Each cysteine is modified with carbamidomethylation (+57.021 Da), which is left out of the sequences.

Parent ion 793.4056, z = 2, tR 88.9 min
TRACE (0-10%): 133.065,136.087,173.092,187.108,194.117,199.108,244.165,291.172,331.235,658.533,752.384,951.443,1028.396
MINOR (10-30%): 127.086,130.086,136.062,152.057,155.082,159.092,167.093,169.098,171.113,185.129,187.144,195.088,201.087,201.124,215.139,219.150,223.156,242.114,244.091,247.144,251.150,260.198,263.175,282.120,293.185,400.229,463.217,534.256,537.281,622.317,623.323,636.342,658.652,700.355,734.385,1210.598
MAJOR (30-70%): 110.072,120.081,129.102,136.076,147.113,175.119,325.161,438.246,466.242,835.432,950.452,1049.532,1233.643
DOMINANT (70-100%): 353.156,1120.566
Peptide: ASGHIAVDTPFSVER
Estimated confidence: 99%
Formula: C69H108N20O23
Monoisotopic mass: 1584.7896 Da
Error: +4.4 ppm
Backbone bonds with an ion: 7 of 14
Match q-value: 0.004
Protein: Peptidyl-prolyl cis-trans isomerase 5 (cyn-5, P52013)
Protein positions: 186-200
Measured neutral mass: 1584.797 Da
Assigned peaks:
y10 1120.57
b4 353.16
imm. H 110.07
y7 835.43
imm. F 120.08
y1 175.12
a4 325.16
b5 466.24
y11 1233.64
a5 438.25
y9 1049.53
y8 950.45
b6 537.28
y6 734.39
int GH-CO 167.09
int HI 251.15
int GH 195.09
int HI-CO 223.16
b7 636.34
int FSVE 463.22
int SV-H2O 169.10
int AV 171.11
int IA 185.13
int SGH 282.12
int TP 199.11
int SV 187.11

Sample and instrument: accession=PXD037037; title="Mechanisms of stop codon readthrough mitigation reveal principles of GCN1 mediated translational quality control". The study's record names Caenorhabditis elegans and Homo sapiens. Proteins were subjected to digestion with trypsin. Fragmentation was carried out by HCD, with Q Exactive HF as the instrument.